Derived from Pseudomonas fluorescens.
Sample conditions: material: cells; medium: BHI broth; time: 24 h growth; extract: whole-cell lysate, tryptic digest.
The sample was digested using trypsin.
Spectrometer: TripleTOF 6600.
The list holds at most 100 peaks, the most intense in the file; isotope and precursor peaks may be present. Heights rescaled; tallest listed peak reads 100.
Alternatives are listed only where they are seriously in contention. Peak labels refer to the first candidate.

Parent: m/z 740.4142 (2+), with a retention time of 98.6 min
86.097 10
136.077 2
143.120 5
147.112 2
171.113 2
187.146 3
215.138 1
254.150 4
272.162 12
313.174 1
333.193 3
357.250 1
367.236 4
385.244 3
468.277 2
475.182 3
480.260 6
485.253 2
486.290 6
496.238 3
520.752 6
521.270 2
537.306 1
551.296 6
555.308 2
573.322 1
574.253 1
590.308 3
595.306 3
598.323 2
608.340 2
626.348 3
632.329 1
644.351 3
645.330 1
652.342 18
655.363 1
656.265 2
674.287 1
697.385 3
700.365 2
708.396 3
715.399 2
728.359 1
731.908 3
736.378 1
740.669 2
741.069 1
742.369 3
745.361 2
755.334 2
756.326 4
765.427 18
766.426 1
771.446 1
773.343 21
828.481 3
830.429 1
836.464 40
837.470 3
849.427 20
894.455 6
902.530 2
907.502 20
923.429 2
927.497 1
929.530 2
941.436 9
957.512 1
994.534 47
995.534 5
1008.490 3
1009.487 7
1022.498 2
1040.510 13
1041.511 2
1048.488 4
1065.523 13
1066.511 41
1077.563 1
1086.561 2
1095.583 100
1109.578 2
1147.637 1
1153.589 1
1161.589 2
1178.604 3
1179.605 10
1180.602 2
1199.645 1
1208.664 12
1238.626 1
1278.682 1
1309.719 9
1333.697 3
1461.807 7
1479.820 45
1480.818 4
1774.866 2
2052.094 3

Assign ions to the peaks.
y1 +K = 147.11 | y2 +W = 333.19 | y3 +F = 480.26 | y4 +A = 551.30 | y5 +T = 652.34 | y6 +I = 765.43 | y7 +A = 836.46 | y8 +A = 907.50 | y9 +S = 994.53 | y10 +T = 1095.58 | y11 +I = 1208.66 | y12 +T = 1309.72 | y12++ = 655.36 | b2 +GI = 171.11 | b3 +T = 272.16 | b4 +I = 385.24 | b5 +T = 486.29 | b6 +S = 573.32 | b7 +A = 644.35 | b8 +A = 715.40 | b9 +I = 828.48 | b10 +T = 929.53 | b12 +AF = 1147.64 | b13 +W = 1333.70 | y10-H2O = 1077.56 | b3-H2O = 254.15 | b4-H2O = 367.24 | b5-H2O = 468.28 | b6-H2O = 555.31 | b7-H2O = 626.35 | b8-H2O = 697.39 | a2 = 143.12 | a4 = 357.25 | parent-NH3++ = 731.91 | parent = 1479.82 | internal IT-CO = 187.15 | internal IT = 215.14 | immonium L/I = 86.10 | y6 13C = 766.43 | y7 13C = 837.47 | y9 13C = 995.53 | parent 13C = 1480.82

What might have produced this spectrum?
{"GITITSAAITAFWK": "almost certain"}

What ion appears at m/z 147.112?
Peak at m/z 147.112, assigned y1: the last residue (K), charge 1+.